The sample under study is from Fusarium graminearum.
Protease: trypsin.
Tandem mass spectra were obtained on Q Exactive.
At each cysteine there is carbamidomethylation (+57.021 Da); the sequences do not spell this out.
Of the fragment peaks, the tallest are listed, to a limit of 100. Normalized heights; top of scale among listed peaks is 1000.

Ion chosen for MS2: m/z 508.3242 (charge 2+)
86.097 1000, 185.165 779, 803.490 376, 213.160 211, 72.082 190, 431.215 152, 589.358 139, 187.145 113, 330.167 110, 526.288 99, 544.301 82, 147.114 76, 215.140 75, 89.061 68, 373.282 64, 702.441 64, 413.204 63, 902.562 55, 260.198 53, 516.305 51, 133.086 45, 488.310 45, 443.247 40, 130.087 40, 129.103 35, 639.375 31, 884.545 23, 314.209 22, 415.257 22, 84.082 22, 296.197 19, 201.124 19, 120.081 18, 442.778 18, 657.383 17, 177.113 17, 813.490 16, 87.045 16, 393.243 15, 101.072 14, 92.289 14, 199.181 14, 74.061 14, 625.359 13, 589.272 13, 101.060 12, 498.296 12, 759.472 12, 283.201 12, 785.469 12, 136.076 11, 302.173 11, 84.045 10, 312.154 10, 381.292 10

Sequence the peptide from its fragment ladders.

Converting the precursor at m/z 508.3242 (2+) to neutral mass gives 1014.634 Da.

y series, C-terminal end first, starting from the mass of water plus a proton (19.018):
y1 147.114: +128.096 = K
y2 260.198: +113.084 = L/I
y3 373.282: +113.084 = L/I
y4 488.310: +115.028 = D
y5 589.358: +101.048 = T
y6 702.441: +113.083 = L/I
y7 803.490: +101.049 = T
y8 902.562: +99.072 = V
Mass difference, last y ion to MH+: 113.08 = L/I

In the b series, reading runs from the N-terminus and begins at a proton (1.007):
b2 213.160: +212.153 = a gap (could be L/I + V, in either order)
b3 314.209: +101.049 = T

The assignment is IVTITDLIK, and calculation gives its mass as 1014.632 Da. The steps do not tell L from I, so the letters chosen there are not shown by the ladders.

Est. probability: 99%
Fragment matches: 147.11 y1, 260.20 y2, 373.28 y3, 488.31 y4, 589.36 y5, 702.44 y6, 803.49 y7, 902.56 y8, 213.16 b2, 314.21 b3, 129.10 y1-H2O, 130.09 y1-NH3, 393.24 y7-H2O(2+), 884.55 y8-H2O, 442.78 y8-H2O(2+), 296.20 b3-H2O, 625.36 b6-H2O, 185.17 a2, 187.15 internal TI-CO, 201.12 internal VT, 215.14 internal TI, 312.15 internal ITD-H2O, 330.17 internal ITD, 415.26 internal VTIT, 431.22 internal TITD, 72.08 imm(V), 74.06 imm(T), 84.08 imm(K-NH3), 86.10 imm(L/I)